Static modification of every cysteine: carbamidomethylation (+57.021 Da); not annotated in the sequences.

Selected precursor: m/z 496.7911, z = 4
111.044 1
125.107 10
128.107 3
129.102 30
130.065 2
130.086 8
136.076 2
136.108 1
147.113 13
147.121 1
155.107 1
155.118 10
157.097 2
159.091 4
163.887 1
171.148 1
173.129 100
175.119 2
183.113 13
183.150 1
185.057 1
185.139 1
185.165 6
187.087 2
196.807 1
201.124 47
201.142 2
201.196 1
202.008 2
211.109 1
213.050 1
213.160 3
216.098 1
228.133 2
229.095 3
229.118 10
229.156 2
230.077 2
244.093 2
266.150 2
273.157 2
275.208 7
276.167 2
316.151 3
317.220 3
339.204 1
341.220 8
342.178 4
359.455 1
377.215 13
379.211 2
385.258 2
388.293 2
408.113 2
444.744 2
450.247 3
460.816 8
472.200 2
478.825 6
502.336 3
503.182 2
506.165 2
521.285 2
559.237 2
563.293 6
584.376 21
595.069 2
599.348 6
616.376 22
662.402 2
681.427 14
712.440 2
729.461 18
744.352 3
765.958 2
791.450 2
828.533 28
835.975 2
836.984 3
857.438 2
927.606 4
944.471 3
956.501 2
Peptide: LSLDNEGSKLVVLNNLKK, probability 99%
Precursor mass error: -0.6 ppm
Explained intensity: 65%
Bonds covered: 11 of 17
Order not shown by the fragments: L1-S2, D4-K9
Annotated peaks: [(129.102, "y1-18"), (130.086, "y1-17"), (147.113, "y1"), (173.129, "a2"), (183.113, "b2-18"), (185.165, "LV-28 internal"), (201.124, "b2"), (213.160, "LV internal"), (216.098, "NE-28 internal"), (228.133, "LN internal"), (229.095, "NN internal"), (229.118, "LD internal"), (230.077, "DN internal"), (244.093, "NE internal"), (273.157, "GSK internal"), (275.208, "y2"), (316.151, "SLD internal"), (342.178, "LNN internal"), (388.293, "y3"), (502.336, "y4"), (599.348, "y5-17"), (616.376, "y5"), (712.440, "y6-17"), (729.461, "y6"), (828.533, "y7"), (835.975, "y15^2"), (927.606, "y8"), (944.471, "b9")]

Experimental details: Species of origin: Homo sapiens. The peptides result from digestion with trypsin. Peptides were fragmented with HCD.